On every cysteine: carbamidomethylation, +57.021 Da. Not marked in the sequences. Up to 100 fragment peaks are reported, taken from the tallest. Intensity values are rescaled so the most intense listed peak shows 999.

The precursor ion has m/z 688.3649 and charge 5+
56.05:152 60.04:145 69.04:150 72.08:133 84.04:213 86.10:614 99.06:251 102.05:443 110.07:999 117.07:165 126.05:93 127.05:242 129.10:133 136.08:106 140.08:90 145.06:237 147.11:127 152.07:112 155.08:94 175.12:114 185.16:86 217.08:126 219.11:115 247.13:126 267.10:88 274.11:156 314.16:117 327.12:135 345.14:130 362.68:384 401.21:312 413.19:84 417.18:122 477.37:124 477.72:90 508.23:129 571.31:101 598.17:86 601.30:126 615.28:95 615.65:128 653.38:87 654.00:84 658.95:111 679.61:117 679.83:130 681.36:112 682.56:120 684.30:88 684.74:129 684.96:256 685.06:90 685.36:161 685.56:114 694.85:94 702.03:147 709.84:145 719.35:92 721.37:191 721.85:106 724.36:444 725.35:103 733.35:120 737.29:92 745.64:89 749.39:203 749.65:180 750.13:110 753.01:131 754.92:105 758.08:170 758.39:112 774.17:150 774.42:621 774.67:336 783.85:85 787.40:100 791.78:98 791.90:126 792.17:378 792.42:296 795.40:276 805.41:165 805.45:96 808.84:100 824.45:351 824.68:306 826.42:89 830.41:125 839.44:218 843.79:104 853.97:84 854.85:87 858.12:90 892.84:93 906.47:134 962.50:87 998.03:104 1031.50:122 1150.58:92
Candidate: GSEAVLEHVLDIAEMHGAALHLLHVAPPEPER (90%)
Molecular formula: C152H241N43O46S
Calculated mass: 3436.7562 Da
Error: +9.3 ppm
Bond coverage: 12 of 31
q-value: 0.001
Protein match: Universal stress protein (uspA, I3R6M7)
Position in protein: 14-45
Neutral mass: 3436.788 Da
Residues the ladder does not order: G1-S2, V5-V9, L10-D11, I12-A13, E14-H16, G17-V25, P28-E29, P30-E31
Marked peaks: imm. S (60.04), imm. V (72.08), imm. E-H2O (84.04), imm. L/I (86.10), imm. E (102.05), imm. H (110.07), a2 (117.07), b2-H2O (127.05), b2 (145.06), y1 (175.12), b3 (274.11), y5 2+ (314.16), b4 (345.14), y6 2+ (362.68), y3 (401.21), parent-H2O 5+ (684.74), parent-NH3 5+ (684.96), y19 3+ (702.03), y6 (724.36), y7 (795.40), y23 3+ (839.44), y16 2+ (853.97), b11 (1150.58)

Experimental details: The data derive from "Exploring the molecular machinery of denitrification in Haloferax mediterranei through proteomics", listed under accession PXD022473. Sample organism: Haloferax mediterranei ATCC 33500. Recorded for this sample: strain: R-4 (ATCC 33500); material: membrane fraction (detergent micelles); genotype: wild type; treatment: anaerobic with 50 mM nitrate (denitrifying); time: 6 days anaerobic incubation; medium: 20% salt water with 0.5% yeast extract; extract: Triton X-100 solubilised membrane proteins; method: reversed-phase peptide LC, positive ESI QTOF, Auto MS/MS. Protein digestion was performed with trypsin. Precursor fragmentation: CID.